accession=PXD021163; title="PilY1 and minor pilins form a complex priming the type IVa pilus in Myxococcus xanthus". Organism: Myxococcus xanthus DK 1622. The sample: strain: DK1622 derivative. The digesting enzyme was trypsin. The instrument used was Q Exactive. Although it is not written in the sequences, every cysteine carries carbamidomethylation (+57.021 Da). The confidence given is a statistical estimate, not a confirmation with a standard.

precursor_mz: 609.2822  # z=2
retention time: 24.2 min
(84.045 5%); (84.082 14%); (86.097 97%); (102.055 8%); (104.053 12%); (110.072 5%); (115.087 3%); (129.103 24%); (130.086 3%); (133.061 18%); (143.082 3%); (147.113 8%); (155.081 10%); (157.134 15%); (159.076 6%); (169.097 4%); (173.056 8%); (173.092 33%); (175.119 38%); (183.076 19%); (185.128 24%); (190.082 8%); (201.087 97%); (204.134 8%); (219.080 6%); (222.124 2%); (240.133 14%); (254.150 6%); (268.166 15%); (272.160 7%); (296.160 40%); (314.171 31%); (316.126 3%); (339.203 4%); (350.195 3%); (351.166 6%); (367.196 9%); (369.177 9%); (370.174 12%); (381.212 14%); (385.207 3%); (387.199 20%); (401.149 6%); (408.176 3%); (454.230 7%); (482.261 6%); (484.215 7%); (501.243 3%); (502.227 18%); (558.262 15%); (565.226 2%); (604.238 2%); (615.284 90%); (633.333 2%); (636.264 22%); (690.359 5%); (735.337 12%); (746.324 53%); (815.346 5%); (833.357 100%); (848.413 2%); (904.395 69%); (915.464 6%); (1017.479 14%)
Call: EALASMGGNPDR (prob. 99%)
Mods: none
Formula: C48H80N16O19S
Mass error: -0.6 ppm
Bonds covered: 9 of 11
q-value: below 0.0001
Protein: Aconitate hydratase (acnA, Q1DCK3)
Organism: Myxococcus xanthus
Residues the ladder does not order: E1-A2, P10-D11
Annotated peaks: 175.12 = y1, 387.20 = y3, 501.24 = y4, 558.26 = y5, 615.28 = y6, 746.32 = y7, 833.36 = y8, 904.40 = y9, 1017.48 = y10, 201.09 = b2, 314.17 = b3, 385.21 = b4, 370.17 = y3-NH3, 484.22 = y4-NH3, 815.35 = y8-H2O, 408.18 = y8-H2O²⁺, 183.08 = b2-H2O, 296.16 = b3-H2O, 367.20 = b4-H2O, 454.23 = b5-H2O, 102.06 = a1, 173.09 = a2, 157.13 = int AL-CO, 159.08 = int AS, 185.13 = int AL, 219.08 = int SM, 254.15 = int LAS-H2O, 272.16 = int LAS, 84.05 = imm(E-H2O), 86.10 = imm(L/I), 104.05 = imm(M)